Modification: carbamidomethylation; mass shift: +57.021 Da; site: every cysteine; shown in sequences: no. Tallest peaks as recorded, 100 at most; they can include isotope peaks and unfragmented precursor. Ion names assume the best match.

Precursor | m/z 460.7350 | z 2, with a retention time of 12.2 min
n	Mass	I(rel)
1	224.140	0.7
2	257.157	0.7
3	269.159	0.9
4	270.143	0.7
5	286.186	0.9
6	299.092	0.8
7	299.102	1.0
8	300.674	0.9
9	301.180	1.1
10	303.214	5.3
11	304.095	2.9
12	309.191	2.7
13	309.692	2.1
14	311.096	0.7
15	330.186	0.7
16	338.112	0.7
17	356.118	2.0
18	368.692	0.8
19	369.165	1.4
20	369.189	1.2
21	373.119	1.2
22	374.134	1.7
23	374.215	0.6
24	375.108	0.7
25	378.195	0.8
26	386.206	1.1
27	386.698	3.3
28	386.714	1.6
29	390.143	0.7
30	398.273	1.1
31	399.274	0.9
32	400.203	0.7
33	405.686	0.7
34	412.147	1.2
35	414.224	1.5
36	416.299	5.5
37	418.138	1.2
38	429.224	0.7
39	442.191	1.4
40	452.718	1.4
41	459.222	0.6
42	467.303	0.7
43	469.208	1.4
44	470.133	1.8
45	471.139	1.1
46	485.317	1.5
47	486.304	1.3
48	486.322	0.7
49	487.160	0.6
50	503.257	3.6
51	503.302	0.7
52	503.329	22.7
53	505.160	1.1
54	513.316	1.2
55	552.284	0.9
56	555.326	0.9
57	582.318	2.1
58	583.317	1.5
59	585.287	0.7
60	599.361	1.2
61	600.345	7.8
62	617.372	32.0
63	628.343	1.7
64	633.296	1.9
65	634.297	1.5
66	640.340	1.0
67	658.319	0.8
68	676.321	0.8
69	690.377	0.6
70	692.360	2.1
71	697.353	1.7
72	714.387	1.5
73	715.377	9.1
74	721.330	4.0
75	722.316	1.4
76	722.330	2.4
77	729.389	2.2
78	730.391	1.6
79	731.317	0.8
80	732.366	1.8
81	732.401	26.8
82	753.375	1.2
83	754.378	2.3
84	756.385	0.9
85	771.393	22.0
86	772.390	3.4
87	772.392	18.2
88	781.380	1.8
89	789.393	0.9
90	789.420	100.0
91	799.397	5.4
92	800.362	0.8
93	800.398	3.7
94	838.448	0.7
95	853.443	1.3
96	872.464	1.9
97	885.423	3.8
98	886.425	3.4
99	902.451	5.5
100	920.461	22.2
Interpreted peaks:
y(2) +KR: 303.214
y(3) +I: 416.299
y(4) +S: 503.329
y(5) +N: 617.372
y(5)++: 309.191
y(6) +D: 732.401
y(7) +G: 789.420
b(3) +MGD: 304.095
b(4) +N: 418.138
y(2)-NH3: 286.186
y(4)-H2O: 485.317
y(4)-NH3: 486.304
y(5)-H2O: 599.361
y(5)-NH3: 600.345
y(5)-NH3++: 300.674
y(6)-H2O: 714.387
y(6)-NH3: 715.377
y(7)-H2O++: 386.206
y(7)-NH3++: 386.698
b(5)-H2O: 487.160
a(4): 390.143
precursor: 920.461
y(5)++ isotope: 309.692
y(4)-H2O isotope: 486.322
Peptide matches:
- MGDNSIKR, 99%
Modified residues: none
Theoretical neutral mass: 919.4546 Da
Mass error: +1.0 ppm
Source protein: M14 peptidase-family protein (CCNA_01036, A0A0H3C6B8)

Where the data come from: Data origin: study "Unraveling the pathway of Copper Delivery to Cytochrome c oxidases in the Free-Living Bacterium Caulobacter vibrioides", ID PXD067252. The analysed material came from Caulobacter vibrioides NA1000. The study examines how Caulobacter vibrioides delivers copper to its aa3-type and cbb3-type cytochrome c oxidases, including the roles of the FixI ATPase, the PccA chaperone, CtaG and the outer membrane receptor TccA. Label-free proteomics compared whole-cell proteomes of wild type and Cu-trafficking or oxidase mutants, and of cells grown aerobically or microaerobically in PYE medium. Proteins were subjected to digestion with trypsin. These spectra were measured on timsTOF Pro.